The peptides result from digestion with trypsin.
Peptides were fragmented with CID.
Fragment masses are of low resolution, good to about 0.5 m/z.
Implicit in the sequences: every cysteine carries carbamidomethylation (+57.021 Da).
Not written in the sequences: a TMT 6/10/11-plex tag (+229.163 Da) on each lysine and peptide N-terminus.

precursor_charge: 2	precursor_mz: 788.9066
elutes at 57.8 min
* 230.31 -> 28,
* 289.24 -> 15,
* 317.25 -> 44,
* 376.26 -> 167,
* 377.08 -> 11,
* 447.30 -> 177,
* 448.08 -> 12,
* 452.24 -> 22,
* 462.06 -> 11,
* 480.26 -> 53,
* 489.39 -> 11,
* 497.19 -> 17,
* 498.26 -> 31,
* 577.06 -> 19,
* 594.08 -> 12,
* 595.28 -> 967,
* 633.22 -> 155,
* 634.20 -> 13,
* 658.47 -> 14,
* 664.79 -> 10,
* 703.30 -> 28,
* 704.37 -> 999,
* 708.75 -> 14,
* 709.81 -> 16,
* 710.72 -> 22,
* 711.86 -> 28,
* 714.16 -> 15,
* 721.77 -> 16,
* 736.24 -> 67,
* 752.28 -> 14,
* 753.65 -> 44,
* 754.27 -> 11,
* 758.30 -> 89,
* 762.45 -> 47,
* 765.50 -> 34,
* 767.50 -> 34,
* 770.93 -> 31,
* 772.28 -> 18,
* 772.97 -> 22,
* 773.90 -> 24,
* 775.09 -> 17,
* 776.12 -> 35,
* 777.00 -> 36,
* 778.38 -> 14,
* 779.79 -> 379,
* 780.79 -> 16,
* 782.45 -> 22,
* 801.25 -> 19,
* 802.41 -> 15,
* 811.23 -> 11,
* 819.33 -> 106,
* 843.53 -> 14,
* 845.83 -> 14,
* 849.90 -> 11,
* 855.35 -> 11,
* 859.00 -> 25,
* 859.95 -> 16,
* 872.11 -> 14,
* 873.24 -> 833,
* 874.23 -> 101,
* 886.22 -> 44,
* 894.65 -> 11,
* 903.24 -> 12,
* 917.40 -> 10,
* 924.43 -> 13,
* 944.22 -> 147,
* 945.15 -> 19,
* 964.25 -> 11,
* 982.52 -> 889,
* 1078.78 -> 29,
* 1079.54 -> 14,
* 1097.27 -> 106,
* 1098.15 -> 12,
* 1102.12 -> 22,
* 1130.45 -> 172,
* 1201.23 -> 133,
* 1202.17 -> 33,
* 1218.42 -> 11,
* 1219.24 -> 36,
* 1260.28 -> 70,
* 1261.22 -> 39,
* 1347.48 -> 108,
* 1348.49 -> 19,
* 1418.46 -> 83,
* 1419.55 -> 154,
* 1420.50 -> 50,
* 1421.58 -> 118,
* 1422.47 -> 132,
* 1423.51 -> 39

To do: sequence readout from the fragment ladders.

Since the precursor at m/z 788.9066 has charge 2+, its neutral mass is 1575.799 Da.

Reading from the C-terminal end, the y series starts at water plus a proton (19.018):
y1 376.26: +357.24 = K(+229.16)
y2 447.30: +71.04 = A
y3 633.22: +185.92 = W
y4 704.37: +71.15 = A
y5 819.33: +114.96 = D
y6 982.52: +163.19 = Y
y7 1097.27: +114.75 = D
From the last y ion up to MH+: 479.54 = a gap, perhaps H + L/I, or S + Y, after taking off the terminal +229.16

Here is the b series, read from the N-terminus and starting from a proton (1.007):
b1 317.25: +316.24 = S with the terminal +229.16
b2 480.26: +163.01 = Y
b3 595.28: +115.02 = D
b4 758.30: +163.02 = Y
b5 873.24: +114.94 = D
b6 944.22: +70.98 = A
b7 1130.45: +186.23 = W
b8 1201.23: +70.78 = A
MH+ minus water minus the last b ion: 357.57 = K(+229.16)

The spectrum is assigned to SYDYDAWAK, calculated mass 1575.798 Da.

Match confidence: 99%
Assigned peaks: 376.26: y1+ | 447.30: y2+ | 633.22: y3+ | 704.37: y4+ | 819.33: y5+ | 982.52: y6+ | 1097.27: y7+ | 317.25: b1+ | 480.26: b2+ | 595.28: b3+ | 758.30: b4+ | 873.24: b5+ | 944.22: b6+ | 1130.45: b7+ | 1201.23: b8+ | 452.24: a2+ | 779.79: precursor-H2O++ | 377.08: y1+ isotope | 634.20: y3+ isotope | 874.23: b5+ isotope | 945.15: b6+ isotope | 1098.15: y7+ isotope | 1202.17: b8+ isotope